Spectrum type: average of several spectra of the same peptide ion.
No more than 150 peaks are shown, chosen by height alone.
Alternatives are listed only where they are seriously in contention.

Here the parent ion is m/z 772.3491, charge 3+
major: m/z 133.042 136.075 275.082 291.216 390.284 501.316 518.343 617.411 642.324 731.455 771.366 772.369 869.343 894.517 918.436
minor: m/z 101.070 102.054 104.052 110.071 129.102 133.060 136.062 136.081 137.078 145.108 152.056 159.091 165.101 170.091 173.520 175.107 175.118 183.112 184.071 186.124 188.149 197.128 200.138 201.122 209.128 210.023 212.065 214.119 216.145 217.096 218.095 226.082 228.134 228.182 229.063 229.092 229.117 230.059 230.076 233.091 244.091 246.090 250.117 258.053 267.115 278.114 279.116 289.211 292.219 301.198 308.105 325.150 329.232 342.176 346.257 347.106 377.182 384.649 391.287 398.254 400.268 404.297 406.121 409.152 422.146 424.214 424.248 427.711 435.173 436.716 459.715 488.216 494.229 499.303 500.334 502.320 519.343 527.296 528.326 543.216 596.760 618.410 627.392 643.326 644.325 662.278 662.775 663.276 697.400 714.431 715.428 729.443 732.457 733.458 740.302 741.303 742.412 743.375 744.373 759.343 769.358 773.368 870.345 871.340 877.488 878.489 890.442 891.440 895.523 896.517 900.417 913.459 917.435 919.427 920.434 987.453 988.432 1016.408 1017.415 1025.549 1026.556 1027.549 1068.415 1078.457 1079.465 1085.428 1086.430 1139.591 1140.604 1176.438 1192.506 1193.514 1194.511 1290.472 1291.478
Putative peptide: [iTRAQ4plex]-AIS[Phospho]EDEFC[Carbamidomethyl]NMYNVQVK[iTRAQ4plex]
Confidence: high, 99%
Modified residues: an iTRAQ 4-plex tag on the N-terminus, phosphorylation on S3, carbamidomethylation on C8 and an iTRAQ 4-plex tag on K16
Molecular formula: C91[13C]6H152N23[15N]2O34PS2
Monoisotopic mass: 2314.0255 Da
Share of listed intensity explained: 69%
Bond coverage: 12 of 15
Stretches of unproven order: S3-D5, N9-M10
Ion assignments: 101.070: imm. Q, 102.054: imm. E, 104.052: imm. M, 133.042: imm. C(cam), 136.075: imm. Y, 137.078: imm. Y isotope, 145.108: cleaved tag, 186.124: int NV-28, 188.149: a1, 200.138: int VQ-28, 214.119: int NV, 216.145: b1, 218.095: int NM-28, 228.134: int VQ, 246.090: int NM, 250.117: int YN-28, 275.082: int C[Carbamidomethyl]N, 278.114: int YN, 279.116: int YN isotope, 291.216: y1, 292.219: y1 isotope, 308.105: int FC[Carbamidomethyl], 329.232: b2, 342.176: int NVQ, 377.182: int YNV, 390.284: y2, 391.287: y2 isotope, 398.254: b3-98, 406.121: int C[Carbamidomethyl]NM, 409.152: int NMY, 422.146: int FC[Carbamidomethyl]N, 500.334: y3-18, 501.316: y3-17, 502.320: y3-17 isotope, 518.343: y3, 519.343: y3 isotope, 527.296: b4-98, 617.411: y4, 618.410: y4 isotope, 642.324: b5-98, 643.326: b5-98 isotope, 644.325: b5-98 2nd isotope, 714.431: y5-17, 715.428: y5-17 isotope, 731.455: y5, 732.457: y5 isotope, 733.458: y5 2nd isotope, 740.302: b5, 741.303: b5 isotope, 869.343: b6, 870.345: b6 isotope, 871.340: b6 2nd isotope, 877.488: y6-17, 878.489: y6-17 isotope, 894.517: y6, 895.523: y6 isotope, 896.517: y6 2nd isotope, 918.436: b7-98, 919.427: b7-98 isotope, 920.434: b7-98 2nd isotope, 1016.408: b7, 1017.415: b7 isotope, 1078.457: b8-98, 1079.465: b8-98 isotope, 1176.438: b8, 1192.506: b9-98, 1193.514: b9-98 isotope, 1194.511: b9-98 2nd isotope

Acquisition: The material is from Plasmodium falciparum. Precursor fragmentation: HCD.